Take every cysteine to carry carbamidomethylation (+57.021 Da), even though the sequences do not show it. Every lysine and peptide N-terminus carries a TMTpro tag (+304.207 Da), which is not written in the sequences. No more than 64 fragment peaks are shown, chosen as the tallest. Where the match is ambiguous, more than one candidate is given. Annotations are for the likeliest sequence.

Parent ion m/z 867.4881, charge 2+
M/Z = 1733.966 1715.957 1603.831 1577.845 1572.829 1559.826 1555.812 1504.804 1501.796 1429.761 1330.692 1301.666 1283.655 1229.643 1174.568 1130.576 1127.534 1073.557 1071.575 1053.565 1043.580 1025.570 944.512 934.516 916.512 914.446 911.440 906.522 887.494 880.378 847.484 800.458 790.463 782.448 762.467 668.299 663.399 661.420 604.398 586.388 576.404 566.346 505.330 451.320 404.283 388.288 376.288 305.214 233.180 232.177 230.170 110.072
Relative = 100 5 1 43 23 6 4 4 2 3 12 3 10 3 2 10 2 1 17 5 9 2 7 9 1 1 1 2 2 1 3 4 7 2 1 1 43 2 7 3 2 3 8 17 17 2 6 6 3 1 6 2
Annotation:
1733.966 p
663.399 y3
1071.575 b8
451.320 y1
404.283 b1
1330.692 y10
1130.576 y8
1283.655 b10
1043.580 a8
934.516 b7
505.330 b2
944.512 y6
790.463 b5
604.398 b3
376.288 a1
305.214 tag ion
1053.565 b8-H2O
800.458 y4
847.484 b6
1229.643 y9
586.388 b3-H2O
566.346 y2
661.420 b4
906.522 a7
782.448 y4-H2O
576.404 a3
887.494 y5
110.072 imm H
916.512 b7-H2O
1073.557 y7
762.467 a5
Call: VTVGEGSHPDK, 99%
Precursor error: +0.7 ppm; Matched intensity: 73%; Cleavages seen: 10 of 10; From protein: Filamin-C (FLNC, A0A9F5IMK9); Protein's organism: Python bivittatus; Observed mass: 1732.962 Da

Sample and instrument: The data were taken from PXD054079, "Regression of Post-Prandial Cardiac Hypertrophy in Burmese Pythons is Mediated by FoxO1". Sample organism: Python bivittatus. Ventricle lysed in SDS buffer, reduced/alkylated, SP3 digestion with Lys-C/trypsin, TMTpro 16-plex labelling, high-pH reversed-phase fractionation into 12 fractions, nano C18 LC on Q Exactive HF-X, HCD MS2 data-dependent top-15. Conditions of this sample: material: heart ventricle tissue; mixed: pooled feeding timepoints (TMT multiplex). The peptides result from digestion with trypsin. The spectra were recorded on Q Exactive HF-X. Fragment peaks have been charge-reduced to 1+ wherever their charge could be determined.